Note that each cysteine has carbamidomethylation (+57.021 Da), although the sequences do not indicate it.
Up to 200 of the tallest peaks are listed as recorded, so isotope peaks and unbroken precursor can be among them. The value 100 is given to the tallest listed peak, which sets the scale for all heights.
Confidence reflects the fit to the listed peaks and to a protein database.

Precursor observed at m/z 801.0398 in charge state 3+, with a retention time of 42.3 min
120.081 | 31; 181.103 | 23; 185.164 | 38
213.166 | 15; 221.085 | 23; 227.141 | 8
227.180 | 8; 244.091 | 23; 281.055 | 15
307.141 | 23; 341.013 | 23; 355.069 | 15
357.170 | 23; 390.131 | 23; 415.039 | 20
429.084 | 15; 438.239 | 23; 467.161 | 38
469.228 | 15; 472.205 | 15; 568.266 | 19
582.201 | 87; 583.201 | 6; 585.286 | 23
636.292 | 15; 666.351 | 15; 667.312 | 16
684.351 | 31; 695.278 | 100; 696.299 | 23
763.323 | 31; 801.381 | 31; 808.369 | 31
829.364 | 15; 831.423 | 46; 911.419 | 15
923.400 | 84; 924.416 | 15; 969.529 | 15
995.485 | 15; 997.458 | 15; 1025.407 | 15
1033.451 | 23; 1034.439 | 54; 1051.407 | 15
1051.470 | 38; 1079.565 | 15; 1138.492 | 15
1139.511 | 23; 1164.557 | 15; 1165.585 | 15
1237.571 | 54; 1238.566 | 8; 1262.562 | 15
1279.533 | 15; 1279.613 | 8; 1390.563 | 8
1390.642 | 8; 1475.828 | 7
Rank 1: VIGADEVFYQDLQDLIDCCK
Certainty: 0.99
Molecular formula: C104H161N25O36S2; Calculated monoisotopic mass: 2400.0977 Da; Share of listed intensity explained: 55%; Backbone bonds with an ion: 10 of 19; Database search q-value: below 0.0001; Precursor neutral mass: 2400.098 Da; Residues the ladder does not order: V1-E6, Y9-D11, D17-C18, C19-K20
Ion assignments: 307.141 y2 +CK; 582.201 y4 +DC; 695.278 y5 +I; 808.369 y6 +L; 923.400 y7 +D; 1051.470 y8 +Q; 1164.557 y9 +L; 585.286 b6; 684.351 b7 +V; 831.423 b8 +F; 1237.571 b11 +YQD; 1033.451 y8-H2O; 1034.439 y8-NH3; 1262.562 y10-NH3; 438.239 b5-H2O; 666.351 b7-H2O; 185.164 a2; 244.091 QD internal; 472.205 DLQD internal; 120.081 immonium F; 583.201 y4 isotope; 1238.566 b11 isotope

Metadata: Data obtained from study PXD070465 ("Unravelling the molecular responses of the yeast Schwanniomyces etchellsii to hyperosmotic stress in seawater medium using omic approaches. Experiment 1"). Sample details: organism: Schwanniomyces etchellsii; strain: CECT 11406; material: yeast cells. The sample was digested using trypsin. Instrument of acquisition: TripleTOF 6600+.